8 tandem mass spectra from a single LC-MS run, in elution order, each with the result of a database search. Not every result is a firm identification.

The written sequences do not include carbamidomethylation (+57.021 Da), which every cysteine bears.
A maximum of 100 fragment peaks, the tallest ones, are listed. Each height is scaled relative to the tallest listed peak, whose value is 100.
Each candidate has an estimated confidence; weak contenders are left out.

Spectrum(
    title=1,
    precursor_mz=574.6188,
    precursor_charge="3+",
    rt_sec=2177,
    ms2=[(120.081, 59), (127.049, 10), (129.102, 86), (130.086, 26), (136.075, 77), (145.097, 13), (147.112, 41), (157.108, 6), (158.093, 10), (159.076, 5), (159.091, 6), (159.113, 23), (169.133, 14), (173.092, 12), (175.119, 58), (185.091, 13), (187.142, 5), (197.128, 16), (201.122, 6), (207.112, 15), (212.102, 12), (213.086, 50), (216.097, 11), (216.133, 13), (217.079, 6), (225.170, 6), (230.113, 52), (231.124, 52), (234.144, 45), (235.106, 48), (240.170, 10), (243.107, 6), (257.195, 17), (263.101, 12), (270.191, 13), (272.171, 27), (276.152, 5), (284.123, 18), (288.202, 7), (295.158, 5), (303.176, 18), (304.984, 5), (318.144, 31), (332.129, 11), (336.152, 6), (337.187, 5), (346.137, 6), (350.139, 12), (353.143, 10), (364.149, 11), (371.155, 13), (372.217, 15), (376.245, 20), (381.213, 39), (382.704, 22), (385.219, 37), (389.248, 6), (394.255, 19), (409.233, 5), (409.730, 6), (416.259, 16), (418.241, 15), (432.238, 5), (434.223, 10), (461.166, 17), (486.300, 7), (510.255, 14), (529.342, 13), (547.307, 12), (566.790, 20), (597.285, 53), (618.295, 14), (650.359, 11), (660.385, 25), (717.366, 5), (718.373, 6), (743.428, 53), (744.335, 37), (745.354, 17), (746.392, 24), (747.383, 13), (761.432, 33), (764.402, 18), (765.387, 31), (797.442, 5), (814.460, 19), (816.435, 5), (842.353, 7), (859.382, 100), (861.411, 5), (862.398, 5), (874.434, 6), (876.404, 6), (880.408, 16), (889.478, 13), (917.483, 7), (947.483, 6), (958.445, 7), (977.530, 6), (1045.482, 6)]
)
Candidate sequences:
* KKHPDASVN(+0.98)FSEFSK (high)
Interpreted peaks: 120.08 imm(F); 129.10 b2++; 130.09 y1-NH3+; 147.11 y1+; 216.13 y2-H2O+; 234.14 y2+; 240.17 b2-NH3+; 257.20 b2+; 284.12 internal PDA; 295.16 b5-NH3++; 346.14 internal FSE-H2O; 364.15 internal FSE; 371.16 internal PDAS; 376.25 b3-H2O+; 381.21 y3+; 382.70 b7++; 394.26 b3+; 432.24 b8++; 510.26 y4+; 597.29 y5+; 746.39 b7-H2O+; 747.38 b7-NH3+; 764.40 b7+; 842.35 y7-NH3+; 859.38 y7+; 958.45 y8+; 1045.48 y9+

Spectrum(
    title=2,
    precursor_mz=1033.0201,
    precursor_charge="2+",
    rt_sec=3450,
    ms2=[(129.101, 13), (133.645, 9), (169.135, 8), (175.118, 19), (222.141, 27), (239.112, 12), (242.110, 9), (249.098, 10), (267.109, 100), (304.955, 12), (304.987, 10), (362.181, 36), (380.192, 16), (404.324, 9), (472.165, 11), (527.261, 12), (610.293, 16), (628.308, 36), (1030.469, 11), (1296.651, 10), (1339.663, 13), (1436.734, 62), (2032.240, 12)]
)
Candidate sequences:
* HELFTPPVIGSHLEESGSK picked at isotope +1 (high)
Interpreted peaks: 129.10 y1-H2O+; 239.11 a2+; 249.10 b2-H2O+; 267.11 b2+; 362.18 b3-H2O+; 380.19 b3+; 527.26 b4+; 610.29 b5-H2O+; 628.31 b5+; 1030.47 y10+; 1436.73 y14+

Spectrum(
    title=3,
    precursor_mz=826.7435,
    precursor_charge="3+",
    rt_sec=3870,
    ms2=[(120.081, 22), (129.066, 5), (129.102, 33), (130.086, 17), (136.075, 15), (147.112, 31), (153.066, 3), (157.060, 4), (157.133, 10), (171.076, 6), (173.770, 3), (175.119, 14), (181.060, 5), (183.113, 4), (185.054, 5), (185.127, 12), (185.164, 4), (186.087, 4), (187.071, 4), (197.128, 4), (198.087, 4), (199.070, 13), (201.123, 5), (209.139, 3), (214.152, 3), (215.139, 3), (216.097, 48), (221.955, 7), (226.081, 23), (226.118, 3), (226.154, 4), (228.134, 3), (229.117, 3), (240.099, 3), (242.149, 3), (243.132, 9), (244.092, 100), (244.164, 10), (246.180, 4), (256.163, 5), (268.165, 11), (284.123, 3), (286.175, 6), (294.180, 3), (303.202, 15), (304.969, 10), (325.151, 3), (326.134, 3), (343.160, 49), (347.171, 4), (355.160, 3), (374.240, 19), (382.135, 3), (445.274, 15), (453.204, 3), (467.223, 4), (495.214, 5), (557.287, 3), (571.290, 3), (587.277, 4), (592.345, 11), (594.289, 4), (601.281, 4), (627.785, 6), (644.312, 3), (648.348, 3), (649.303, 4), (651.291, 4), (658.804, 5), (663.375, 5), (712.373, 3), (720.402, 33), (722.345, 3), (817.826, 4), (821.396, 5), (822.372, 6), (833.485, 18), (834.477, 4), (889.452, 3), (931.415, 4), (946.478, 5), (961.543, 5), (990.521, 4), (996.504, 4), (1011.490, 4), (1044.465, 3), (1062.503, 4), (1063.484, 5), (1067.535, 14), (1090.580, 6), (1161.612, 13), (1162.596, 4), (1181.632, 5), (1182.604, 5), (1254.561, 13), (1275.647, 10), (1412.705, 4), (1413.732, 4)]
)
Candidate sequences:
* NEVLEDHVQHNAEQLGAFAAGVK picked at isotope +2 (very high)
Interpreted peaks: 120.08 imm(F); 129.07 internal GA; 129.10 y1-H2O+; 130.09 y1-NH3+; 147.11 y1+; 186.09 internal NA; 201.12 internal EV-CO; 215.14 internal LE-CO; 216.10 a2+; 226.08 b2-H2O+; 228.13 internal VQ; 229.12 internal EV; 242.15 internal QL; 243.13 internal LE; 244.09 b2+; 246.18 y2+; 286.18 y3-NH3+; 303.20 y3+; 325.15 b3-H2O+; 326.13 b3-NH3+; 343.16 b3+; 347.17 internal GAFA; 374.24 y4+; 382.14 internal EDH; 445.27 y5+; 592.35 y6+; 601.28 b10++; 649.30 b11-H2O++; 663.38 y7+; 720.40 y8+; 822.37 b14++; 833.49 y9+; 946.48 y18++; 961.54 y10+; 1067.54 y20++; 1090.58 y11+; 1161.61 y12+; 1412.71 y14+

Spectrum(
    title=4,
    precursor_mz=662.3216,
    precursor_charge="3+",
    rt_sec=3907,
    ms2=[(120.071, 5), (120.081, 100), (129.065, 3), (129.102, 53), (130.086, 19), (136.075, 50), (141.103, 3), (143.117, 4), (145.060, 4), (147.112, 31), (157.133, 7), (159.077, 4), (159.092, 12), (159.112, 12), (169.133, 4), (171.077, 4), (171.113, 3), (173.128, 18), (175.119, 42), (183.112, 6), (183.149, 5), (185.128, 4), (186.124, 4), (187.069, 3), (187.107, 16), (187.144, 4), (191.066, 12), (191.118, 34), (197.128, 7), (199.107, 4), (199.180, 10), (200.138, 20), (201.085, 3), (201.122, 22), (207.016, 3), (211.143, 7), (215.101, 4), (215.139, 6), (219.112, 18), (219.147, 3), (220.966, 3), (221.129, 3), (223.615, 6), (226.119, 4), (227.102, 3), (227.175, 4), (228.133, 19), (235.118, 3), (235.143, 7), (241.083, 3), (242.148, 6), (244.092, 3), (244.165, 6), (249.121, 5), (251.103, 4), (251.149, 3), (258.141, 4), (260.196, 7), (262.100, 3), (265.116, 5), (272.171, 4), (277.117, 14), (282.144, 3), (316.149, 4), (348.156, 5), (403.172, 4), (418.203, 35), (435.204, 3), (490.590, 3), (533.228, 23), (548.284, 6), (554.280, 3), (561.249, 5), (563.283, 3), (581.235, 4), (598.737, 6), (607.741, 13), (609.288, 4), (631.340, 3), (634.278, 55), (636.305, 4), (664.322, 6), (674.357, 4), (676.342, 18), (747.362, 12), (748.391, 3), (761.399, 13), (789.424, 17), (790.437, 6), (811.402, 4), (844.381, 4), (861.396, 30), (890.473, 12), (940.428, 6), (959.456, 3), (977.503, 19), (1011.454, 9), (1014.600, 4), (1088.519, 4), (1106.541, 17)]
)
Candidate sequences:
* GKYSEVFEAINITN(+0.98)NER (very high)
Interpreted peaks: 120.08 imm(F); 136.08 imm(Y); 175.12 y1+; 186.12 b2+; 316.15 internal SEV; 348.16 internal FEA; 418.20 y3+; 533.23 y4+; 554.28 b10-NH3++; 634.28 y5+; 664.32 b6+; 676.34 b12++; 747.36 y6+; 811.40 b7+; 844.38 y7-NH3+; 861.40 y7+; 940.43 b8+; 1106.54 b10-H2O+

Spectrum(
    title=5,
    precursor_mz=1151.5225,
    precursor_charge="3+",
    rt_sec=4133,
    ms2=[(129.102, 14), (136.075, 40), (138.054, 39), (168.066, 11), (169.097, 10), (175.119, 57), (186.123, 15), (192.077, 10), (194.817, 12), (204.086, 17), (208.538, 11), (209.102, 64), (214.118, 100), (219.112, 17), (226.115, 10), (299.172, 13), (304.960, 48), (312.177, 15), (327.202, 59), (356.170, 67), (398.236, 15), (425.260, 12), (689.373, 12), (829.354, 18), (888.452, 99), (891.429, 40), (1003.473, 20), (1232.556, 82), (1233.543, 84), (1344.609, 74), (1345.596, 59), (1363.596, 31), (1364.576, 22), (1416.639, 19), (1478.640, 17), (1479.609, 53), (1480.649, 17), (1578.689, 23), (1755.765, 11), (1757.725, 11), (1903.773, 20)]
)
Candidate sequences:
* AHFIMNDPAGNSYLQNVYAPEDDPEMKVER picked at isotope +2 (very low)
* AHFIMNDPAGNSYLQN(+0.98)VYAPEDDPEMKVER picked at isotope +1 (very low)
* AHFIMNDPAGN(+0.98)SYLQNVYAPEDDPEMKVER picked at isotope +1 (very low)
* AHFIMNDPAGNSYLQ(+0.98)NVYAPEDDPEMKVER picked at isotope +1 (very low)
The 1 Da shift has two readings: isotope or deamidation.
Interpreted peaks, assuming the first: 136.08 imm(Y); 175.12 y1+; 209.10 b2+; 226.12 internal PAG; 356.17 b3+; 829.35 b7+; 888.45 y7+; 1003.47 y8+; 1344.61 y11+; 1578.69 y13+; 1755.77 b16-H2O+

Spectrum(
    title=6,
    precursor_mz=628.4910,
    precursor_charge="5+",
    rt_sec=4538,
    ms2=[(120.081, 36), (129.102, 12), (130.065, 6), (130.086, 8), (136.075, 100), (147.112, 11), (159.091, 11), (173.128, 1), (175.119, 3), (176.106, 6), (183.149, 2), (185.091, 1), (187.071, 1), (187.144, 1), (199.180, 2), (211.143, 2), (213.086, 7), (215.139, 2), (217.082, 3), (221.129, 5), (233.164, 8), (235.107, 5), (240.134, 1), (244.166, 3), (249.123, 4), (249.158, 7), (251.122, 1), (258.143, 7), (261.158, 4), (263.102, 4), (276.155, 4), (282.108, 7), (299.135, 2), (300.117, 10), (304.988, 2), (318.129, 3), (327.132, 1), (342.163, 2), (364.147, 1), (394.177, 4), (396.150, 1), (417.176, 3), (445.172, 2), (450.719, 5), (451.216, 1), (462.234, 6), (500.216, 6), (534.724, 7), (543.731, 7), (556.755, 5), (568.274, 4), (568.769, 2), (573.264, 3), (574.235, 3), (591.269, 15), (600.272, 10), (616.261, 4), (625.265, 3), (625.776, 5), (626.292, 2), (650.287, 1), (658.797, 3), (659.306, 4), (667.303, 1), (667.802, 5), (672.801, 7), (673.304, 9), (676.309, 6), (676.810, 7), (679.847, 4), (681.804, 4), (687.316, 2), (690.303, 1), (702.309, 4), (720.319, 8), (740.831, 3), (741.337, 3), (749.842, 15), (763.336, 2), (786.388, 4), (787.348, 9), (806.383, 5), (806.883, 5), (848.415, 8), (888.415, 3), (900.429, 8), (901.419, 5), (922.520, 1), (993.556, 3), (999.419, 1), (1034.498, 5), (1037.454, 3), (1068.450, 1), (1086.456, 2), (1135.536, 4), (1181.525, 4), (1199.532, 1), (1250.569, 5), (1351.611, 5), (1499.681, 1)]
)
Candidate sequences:
* IPDSHHVNPDSYYLFTDTWKEEWEK picked at isotope +2 (very high)
Interpreted peaks: 120.08 imm(F); 129.10 y1-H2O+; 130.09 y1-NH3+; 136.08 imm(Y); 147.11 y1+; 159.09 imm(W); 183.15 a2+; 185.09 internal PD-CO; 211.14 b2+; 213.09 internal PD; 217.08 internal TD; 221.13 internal FT-CO; 233.16 internal LF-CO; 249.12 internal FT; 258.14 y2-H2O+; 261.16 internal LF; 276.16 y2+; 282.11 internal PDS-H2O; 299.14 internal YY-CO; 300.12 internal PDS; 318.13 internal TDT; 327.13 internal YY; 364.15 internal FTD; 445.17 internal EEW; 450.72 b8++; 451.22 y10+++; 462.23 y3+; 556.76 b10++; 568.27 y8++; 573.26 y4-H2O+; 574.24 internal PDSHH; 591.27 y4+; 600.27 b11++; 625.78 y9++; 667.30 y10-H2O++; 667.80 y10-NH3++; 672.80 b12-H2O++; 673.30 b12-NH3++; 676.31 y10++; 676.81 y10++ isotope; 681.80 b12++; 687.32 b6+; 702.31 y5-H2O+; 720.32 y5+; 740.83 y11-H2O++; 741.34 y11-NH3++; 749.84 y11++; 763.34 b13++; 786.39 b7+; 806.38 y12++; 806.88 y12++ isotope; 848.42 y6+; 900.43 b8+; 1034.50 y7+; 1135.54 y8+; 1181.53 b11-H2O+; 1199.53 b11+; 1250.57 y9+; 1351.61 y10+

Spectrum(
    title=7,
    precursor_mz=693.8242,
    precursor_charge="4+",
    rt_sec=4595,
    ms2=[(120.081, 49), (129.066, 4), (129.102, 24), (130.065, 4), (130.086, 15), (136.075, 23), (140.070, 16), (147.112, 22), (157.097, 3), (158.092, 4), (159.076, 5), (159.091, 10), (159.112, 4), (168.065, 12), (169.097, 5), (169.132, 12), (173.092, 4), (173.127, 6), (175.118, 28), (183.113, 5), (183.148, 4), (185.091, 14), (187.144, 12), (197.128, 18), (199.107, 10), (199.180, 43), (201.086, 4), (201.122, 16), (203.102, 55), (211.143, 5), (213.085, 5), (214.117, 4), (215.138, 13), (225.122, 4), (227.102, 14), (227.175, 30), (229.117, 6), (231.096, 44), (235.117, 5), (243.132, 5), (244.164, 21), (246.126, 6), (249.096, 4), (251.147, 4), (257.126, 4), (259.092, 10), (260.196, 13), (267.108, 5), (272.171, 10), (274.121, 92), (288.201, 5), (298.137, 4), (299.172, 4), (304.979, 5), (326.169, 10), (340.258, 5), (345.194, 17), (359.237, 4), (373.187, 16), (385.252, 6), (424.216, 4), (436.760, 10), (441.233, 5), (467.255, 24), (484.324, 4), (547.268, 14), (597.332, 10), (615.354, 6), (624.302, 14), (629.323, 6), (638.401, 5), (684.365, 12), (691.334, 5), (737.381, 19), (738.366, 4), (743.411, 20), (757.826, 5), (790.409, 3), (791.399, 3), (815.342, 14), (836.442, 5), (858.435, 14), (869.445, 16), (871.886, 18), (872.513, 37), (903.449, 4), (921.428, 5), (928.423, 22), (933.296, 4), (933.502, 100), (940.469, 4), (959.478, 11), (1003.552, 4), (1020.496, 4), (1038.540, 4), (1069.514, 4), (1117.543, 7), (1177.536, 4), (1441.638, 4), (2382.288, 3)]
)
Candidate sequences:
* VSDDTVMHLATAEALM(+15.99)EAGQSPDLPR picked at isotope +2 (moderate)
* VSDDTVM(+15.99)HLATAEALMEAGQSPDLPR picked at isotope +2 (very low)
Same sequence; the site is what is uncertain.
Interpreted peaks, assuming the first: 158.09 y1-NH3+; 159.11 a2+; 169.10 b2-H2O+; 175.12 y1+; 272.17 y2+; 299.17 y5++; 385.25 y3+; 597.33 y5+; 684.37 y6+; 869.45 y8+; 940.47 y9+; 1069.51 b10+; 1441.64 b14+

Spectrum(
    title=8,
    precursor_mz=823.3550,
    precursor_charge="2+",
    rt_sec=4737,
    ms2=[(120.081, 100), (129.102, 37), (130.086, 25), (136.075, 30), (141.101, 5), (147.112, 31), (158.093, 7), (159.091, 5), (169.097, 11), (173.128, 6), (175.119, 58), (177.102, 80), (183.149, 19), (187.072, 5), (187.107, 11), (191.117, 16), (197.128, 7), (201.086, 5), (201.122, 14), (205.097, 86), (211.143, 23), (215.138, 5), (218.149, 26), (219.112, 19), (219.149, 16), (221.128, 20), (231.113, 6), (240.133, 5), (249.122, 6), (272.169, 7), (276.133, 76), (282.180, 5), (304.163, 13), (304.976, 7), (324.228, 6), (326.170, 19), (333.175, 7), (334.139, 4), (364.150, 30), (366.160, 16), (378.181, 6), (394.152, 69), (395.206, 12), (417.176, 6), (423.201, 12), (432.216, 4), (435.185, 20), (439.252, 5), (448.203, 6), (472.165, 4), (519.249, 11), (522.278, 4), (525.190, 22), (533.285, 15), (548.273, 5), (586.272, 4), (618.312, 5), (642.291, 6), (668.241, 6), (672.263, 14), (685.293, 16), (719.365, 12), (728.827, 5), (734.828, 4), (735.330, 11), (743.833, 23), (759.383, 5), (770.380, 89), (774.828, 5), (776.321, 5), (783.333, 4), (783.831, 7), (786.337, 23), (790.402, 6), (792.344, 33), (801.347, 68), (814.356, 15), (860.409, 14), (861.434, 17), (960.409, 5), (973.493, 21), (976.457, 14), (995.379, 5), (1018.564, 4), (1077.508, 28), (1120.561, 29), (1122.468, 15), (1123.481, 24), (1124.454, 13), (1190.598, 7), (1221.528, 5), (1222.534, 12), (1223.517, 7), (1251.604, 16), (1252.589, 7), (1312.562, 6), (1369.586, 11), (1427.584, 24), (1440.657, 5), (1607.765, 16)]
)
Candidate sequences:
* GFAFVYFENVDDAK and an aluminium ion in place of three protons (+23.958 Da), position not fixed by the fragments (high)
Interpreted peaks: 120.08 imm(F); 129.10 y1-H2O+; 130.09 y1-NH3+; 136.08 imm(Y); 147.11 y1+; 177.10 a2+; 201.12 y2-NH3+; 205.10 b2+; 218.15 y2+; 276.13 b3+; 333.18 y3+; 395.21 a4+; 423.20 b4+; 448.20 y4+; 786.34 y13-NH3++; 814.36 precursor-H2O++; 1124.45 y9+; 1223.52 y10+

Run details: The sample comes from Mus musculus. Sample conditions: material: male germ cells; fraction: fraction 2. Digestion: trypsin. MS/MS on Q Exactive HF, fragmentation by HCD.